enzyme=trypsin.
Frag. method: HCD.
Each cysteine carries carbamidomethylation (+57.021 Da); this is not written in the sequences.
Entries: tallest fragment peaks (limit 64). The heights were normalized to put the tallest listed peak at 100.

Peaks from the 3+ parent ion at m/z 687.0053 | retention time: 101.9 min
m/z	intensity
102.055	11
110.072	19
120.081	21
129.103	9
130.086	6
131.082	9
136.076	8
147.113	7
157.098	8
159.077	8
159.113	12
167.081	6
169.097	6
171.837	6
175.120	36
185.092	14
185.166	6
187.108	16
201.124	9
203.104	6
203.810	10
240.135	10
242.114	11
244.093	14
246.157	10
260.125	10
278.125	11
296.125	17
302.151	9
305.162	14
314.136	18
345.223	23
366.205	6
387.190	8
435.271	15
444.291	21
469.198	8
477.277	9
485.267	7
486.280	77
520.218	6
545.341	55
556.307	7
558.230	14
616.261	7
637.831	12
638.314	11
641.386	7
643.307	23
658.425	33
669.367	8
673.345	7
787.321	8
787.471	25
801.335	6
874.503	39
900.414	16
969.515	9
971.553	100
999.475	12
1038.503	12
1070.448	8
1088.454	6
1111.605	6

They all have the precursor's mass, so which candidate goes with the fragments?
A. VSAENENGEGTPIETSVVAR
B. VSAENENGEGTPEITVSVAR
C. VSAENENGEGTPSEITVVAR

The answer is C.

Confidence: secure, 99%
Ion assignments: Imm-E = 102.055; int SA-28 = 131.082; int PS-28 = 157.098; int SA = 159.077; a2 = 159.113; int PS-18 = 167.081; b2-18 = 169.097; y1 = 175.120; int PS = 185.092; b2 = 187.108; int TV = 201.124; b3-18 = 240.135; int EN = 244.093; y2 = 246.157; int PSE-18 = 296.125; int PSE = 314.136; y3 = 345.223; b4 = 387.190; y4 = 444.291; y9-18(2+) = 477.277; y9(2+) = 486.280; y5 = 545.341; y11-18(2+) = 556.307; y6-17 = 641.386; y6 = 658.425; y7 = 787.471; b8 = 801.335; y8 = 874.503; y9 = 971.553; b11-18 = 1070.448; b11 = 1088.454; y11-18 = 1111.605